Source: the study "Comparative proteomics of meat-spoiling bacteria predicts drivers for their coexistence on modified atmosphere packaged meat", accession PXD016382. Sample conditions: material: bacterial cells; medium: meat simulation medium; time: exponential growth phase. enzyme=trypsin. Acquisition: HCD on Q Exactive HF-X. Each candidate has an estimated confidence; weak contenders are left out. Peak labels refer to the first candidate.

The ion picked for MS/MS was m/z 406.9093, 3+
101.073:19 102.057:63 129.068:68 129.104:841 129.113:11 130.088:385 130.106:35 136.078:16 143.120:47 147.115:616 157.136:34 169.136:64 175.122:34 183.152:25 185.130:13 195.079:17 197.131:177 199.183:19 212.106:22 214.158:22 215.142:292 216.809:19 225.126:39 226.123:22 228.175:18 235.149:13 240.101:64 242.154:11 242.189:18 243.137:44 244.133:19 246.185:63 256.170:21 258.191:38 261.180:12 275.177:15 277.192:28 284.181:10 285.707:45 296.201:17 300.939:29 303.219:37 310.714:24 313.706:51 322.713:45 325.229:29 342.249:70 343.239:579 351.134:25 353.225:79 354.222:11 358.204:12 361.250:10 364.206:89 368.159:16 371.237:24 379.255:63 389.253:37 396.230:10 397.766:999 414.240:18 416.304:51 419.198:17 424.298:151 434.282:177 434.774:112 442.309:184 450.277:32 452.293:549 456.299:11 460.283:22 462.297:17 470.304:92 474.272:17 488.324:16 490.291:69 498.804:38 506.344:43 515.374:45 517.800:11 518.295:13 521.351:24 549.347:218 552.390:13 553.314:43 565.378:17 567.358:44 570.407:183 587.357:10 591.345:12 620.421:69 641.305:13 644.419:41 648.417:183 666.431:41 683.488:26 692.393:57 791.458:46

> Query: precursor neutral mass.
1217.706 Da, where the mass equals 3 times (m/z − 1.00728).

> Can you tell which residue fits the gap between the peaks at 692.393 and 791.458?
The gap comes to 99.065. The residue that fits is valine (V), residue mass 99.068.

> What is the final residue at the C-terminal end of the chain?
Lysine [K].

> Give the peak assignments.
102.057,imm E
129.104,y1-H2O
130.088,y1-NH3
147.115,y1
157.136,a2
185.130,b2
242.189,y2-H2O
343.239,y3-H2O
361.250,y3
396.230,y7²⁺
414.240,internal-ADKV
460.283,y8²⁺
462.297,y4
517.800,y9²⁺
553.314,y10²⁺
591.345,y5
692.393,y6
791.458,y7

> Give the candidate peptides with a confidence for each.
LADKVTETTLK (very strong)
Looks chimeric with: ELKVPVK/2 at m/z 406.77, with b2 243.137, y2 246.185, y4 442.309, b4 470.304, b5 567.358, y5 570.407, b6 666.431, y6 683.488